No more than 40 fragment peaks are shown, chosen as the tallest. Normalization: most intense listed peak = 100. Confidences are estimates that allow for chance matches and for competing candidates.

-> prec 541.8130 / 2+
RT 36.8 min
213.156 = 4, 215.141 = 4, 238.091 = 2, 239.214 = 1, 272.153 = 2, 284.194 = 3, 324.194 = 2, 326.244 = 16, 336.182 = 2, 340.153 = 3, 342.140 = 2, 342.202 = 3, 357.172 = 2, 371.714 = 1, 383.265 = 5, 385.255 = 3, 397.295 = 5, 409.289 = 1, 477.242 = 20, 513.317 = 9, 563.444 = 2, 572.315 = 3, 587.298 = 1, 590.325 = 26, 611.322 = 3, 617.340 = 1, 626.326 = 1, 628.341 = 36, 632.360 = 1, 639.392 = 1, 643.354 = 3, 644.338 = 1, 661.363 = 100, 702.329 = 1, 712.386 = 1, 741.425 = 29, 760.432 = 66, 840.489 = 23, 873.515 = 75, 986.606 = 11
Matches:
1. EIVLDQLPR, probability 99%
Mods: none
Chemical formula: C48H83N13O15
Calculated monoisotopic mass: 1081.6132 Da
Backbone bonds with an ion: 5 of 8
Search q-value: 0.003
Taxon: Flavobacterium johnsoniae
Order taken from the database: E1-I2, L7-R9
Matched peaks: 215.14 (a2), 324.19 (b3-H2O), 326.24 (int(IVL)), 342.20 (b3), 385.26 (y3), 513.32 (y4), 628.34 (y5), 741.43 (y6), 840.49 (y7)

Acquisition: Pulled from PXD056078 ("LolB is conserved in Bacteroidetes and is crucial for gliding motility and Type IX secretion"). Species of origin: Flavobacterium johnsoniae. Proteins were digested with trypsin. Data acquired on timsTOF Pro.